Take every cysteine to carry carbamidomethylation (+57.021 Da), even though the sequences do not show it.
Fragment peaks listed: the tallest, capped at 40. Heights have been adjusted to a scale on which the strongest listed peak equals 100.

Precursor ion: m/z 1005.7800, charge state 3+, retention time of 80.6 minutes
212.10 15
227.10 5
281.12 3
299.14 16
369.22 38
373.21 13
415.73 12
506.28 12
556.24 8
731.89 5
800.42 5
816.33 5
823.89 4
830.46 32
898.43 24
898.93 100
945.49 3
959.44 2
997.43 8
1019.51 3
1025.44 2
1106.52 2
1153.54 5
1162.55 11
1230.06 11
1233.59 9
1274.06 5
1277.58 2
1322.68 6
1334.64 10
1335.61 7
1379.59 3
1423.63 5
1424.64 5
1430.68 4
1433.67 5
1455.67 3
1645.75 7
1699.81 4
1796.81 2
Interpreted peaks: 281.12: int(PNS-H2O); 299.14: int(PNS); 369.22: y(3); 415.73: y(8)^2; 506.28: y(4); 556.24: b(6); 830.46: y(8); 945.49: y(9); 959.44: y(19)^2; 1162.55: y(11); 1230.06: y(24)^2; 1233.59: y(12); 1334.64: y(13); 1433.67: y(14); 1645.75: y(16)
Match: AGEPNSPDAEEANSPDVTAGCDPAGVHPPR picked at isotope +1 0.90
Mods: only the fixed ones
Matched intensity: 42%
Bonds covered: 11 of 29
Protein: RNA cytosine C(5)-methyltransferase NSUN2 (NSUN2, Q08J23)
Position in protein: 738-767
Protein's organism: Homo sapiens
Observed mass: 3014.318 Da (M+1 peak)
Residues the ladder does not order: A1-S6, P7-E11, A12-S14, P15-D16, G20-C21, P23-V26, P28-R30

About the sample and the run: The specimen is from Homo sapiens. Sample conditions: strain: OVISE; material: cultured cells; genotype: ARID1A mutant with tet-inducible wild-type ARID1A; treatment: vehicle (DMSO); time: 96 h; medium: RPMI 1640 with 10% fetal calf serum. Protein digestion was performed with trypsin. Peptides were fragmented with HCD.